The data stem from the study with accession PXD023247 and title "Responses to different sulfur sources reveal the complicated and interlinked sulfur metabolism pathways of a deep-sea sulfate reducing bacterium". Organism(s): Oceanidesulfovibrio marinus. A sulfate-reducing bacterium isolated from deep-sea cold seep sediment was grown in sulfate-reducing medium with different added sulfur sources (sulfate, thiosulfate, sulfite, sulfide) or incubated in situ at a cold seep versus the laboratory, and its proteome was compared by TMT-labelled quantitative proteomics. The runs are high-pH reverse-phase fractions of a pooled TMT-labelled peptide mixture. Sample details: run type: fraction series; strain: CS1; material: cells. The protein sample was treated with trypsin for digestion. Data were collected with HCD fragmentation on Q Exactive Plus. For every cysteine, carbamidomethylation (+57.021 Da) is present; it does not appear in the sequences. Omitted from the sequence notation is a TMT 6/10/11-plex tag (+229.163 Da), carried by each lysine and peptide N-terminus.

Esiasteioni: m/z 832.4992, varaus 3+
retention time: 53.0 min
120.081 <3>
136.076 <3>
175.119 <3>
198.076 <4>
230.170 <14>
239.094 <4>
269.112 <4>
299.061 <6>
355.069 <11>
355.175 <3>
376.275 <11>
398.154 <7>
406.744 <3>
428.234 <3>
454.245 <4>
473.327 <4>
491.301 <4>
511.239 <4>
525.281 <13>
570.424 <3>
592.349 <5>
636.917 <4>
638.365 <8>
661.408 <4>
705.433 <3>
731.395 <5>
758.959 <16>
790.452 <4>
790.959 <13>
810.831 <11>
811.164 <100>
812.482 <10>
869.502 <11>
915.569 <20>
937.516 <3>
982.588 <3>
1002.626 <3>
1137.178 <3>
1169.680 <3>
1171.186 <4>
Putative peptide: M(+15.99)DYTQILLKPLISEK (probable, 90%)
Modifications: oxidation on M1; Elemental formula: C106[13C]12H198N21[15N]3O31S; Error: +2.7 ppm; Intensity explained: 52%; Cleavages seen: 6 of 14; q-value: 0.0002; Protein: Large ribosomal subunit protein uL23 (rplW, A0A6P1ZCS1); Residues: 1-15; Organism: Oceanidesulfovibrio marinus
Assigned peaks:
136.076	immonium Y
230.170	tag ion
376.275	y1
428.234	b2-CH4SO
592.349	y3
636.917	y7^2
705.433	y4
790.959	b9^2
811.164	prec-CH4SO^3
915.569	y6
1002.626	y13^2